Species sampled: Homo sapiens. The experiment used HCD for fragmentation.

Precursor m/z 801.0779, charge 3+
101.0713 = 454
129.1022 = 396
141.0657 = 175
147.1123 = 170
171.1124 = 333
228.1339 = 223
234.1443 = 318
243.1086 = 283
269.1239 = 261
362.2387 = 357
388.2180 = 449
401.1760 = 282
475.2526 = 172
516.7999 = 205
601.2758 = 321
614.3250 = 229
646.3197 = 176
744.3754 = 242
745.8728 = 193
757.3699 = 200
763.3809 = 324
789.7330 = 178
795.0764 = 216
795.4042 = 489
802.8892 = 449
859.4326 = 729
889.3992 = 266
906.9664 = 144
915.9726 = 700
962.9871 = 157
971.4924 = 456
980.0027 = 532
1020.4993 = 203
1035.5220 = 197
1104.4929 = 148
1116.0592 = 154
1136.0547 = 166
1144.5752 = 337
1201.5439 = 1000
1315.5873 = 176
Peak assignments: 859.4326 is y14(2+), 915.9726 is y15(2+), 980.0027 is y16(2+), 795.4042 is precursor-17(3+), 971.4924 is y16-17(2+), 101.0713 is immonium Q, 802.8892 is y13(2+), 129.1022 is y1-18, 362.2387 is y3, 1144.5752 is y20(2+), 171.1124 is b2, 763.3809 is y20(3+), 234.1443 is y2, 401.1760 is int(GSQQ), 744.3754 is y19(3+), 614.3250 is y5, 228.1339 is b3, 795.0764 is precursor-18(3+), 1020.4993 is b18(2+), 1035.5220 is y17-17(2+), 745.8728 is y12(2+), 147.1123 is y1, 1136.0547 is y20-17(2+), 962.9871 is b17(2+), 1116.0592 is y19(2+), 906.9664 is y15-18(2+)
Proposed peptides: {"LGGSQQLLNYKQEGRDHDKSK": 0.99}
Modifications: none
Matched intensity: 68%
Backbone bonds with an ion: 13 of 20
Residues the ladder does not order: S4-Q5, Y10-D16